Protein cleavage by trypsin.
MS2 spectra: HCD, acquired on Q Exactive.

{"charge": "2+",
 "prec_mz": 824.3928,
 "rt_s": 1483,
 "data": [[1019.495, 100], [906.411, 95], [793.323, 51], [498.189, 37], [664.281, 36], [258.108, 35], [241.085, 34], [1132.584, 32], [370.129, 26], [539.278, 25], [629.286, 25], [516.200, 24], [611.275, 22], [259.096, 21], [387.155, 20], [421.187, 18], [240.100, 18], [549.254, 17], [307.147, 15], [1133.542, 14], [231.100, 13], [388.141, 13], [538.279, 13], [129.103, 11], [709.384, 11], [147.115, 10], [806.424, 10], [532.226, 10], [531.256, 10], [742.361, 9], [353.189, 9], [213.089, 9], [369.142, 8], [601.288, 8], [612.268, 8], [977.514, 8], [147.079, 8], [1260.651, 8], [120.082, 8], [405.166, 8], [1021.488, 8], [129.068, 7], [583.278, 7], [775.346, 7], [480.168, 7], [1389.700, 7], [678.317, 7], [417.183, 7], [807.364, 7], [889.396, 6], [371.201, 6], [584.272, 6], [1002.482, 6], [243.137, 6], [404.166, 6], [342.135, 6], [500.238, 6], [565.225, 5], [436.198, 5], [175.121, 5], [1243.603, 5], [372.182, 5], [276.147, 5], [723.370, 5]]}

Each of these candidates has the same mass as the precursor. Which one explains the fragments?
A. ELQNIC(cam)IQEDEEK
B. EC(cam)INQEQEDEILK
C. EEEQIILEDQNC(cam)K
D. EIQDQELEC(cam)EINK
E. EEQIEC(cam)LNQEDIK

Candidate C. Counting the matched b and y ions gives 2 for A, 1 for B, 13 for C, 2 for D and 6 for E.

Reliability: confident, 99%
Ion assignments: 129.103 -> y1-H2O | 147.115 -> y1 | 231.100 -> a2 | 241.085 -> b2-H2O | 243.137 -> internal-LE | 259.096 -> b2 | 307.147 -> y2 | 370.129 -> b3-H2O | 387.155 -> internal-EEQ | 388.141 -> b3 | 404.166 -> y3-NH3 | 421.187 -> y3 | 498.189 -> b4-H2O | 500.238 -> internal-EEQI | 516.200 -> b4 | 532.226 -> y4-NH3 | 549.254 -> y4 | 601.288 -> a5 | 611.275 -> b5-H2O | 629.286 -> b5 | 664.281 -> y5 | 793.323 -> y6 | 906.411 -> y7 | 1019.495 -> y8 | 1132.584 -> y9 | 1243.603 -> y10-NH3 | 1260.651 -> y10